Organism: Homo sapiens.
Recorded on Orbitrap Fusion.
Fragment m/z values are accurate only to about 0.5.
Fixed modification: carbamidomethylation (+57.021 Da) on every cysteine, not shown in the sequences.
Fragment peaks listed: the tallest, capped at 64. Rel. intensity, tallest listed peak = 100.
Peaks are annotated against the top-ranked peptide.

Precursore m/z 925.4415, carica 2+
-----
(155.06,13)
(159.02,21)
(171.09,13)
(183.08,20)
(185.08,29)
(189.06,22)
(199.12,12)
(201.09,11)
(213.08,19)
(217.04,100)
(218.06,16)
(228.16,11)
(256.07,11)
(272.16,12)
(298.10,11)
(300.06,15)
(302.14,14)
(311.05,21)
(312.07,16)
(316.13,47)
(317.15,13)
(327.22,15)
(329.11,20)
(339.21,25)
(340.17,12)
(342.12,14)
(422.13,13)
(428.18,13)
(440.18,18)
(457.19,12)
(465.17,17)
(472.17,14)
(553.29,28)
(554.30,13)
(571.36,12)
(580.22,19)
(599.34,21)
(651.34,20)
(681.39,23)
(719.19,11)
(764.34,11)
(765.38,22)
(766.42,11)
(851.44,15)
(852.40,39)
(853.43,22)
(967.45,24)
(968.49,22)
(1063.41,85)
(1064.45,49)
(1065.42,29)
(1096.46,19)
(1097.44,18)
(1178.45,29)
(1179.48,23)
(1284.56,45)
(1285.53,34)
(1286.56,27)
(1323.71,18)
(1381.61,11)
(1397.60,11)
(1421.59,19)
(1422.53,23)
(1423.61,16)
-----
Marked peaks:
155.06 y(1)
159.02 Imm-W
189.06 a(2)
199.12 b(2)-18
217.04 b(2)
298.10 b(3)-18
302.14 y(2)
316.13 b(3)
465.17 y(3)
580.22 y(4)
651.34 y(5)
764.34 y(6)
851.44 y(7)
1063.41 y(9)
1064.45 y(9) M+1
1178.45 y(10)
1179.48 y(10) M+1
1421.59 y(12)
Leading candidate: SEVLGWDPDSLADYFK[Label:13C(6)15N(2)]
Assignment confidence: 0.99
Alternatives: none close
Modifications: a heavy SILAC label on K16 | Molecular formula: C79[13C]6H120N16[15N]2O28 | Calculated monoisotopic mass: 1848.8661 Da | Error: +1.2 ppm | Neutral mass: 1848.868 Da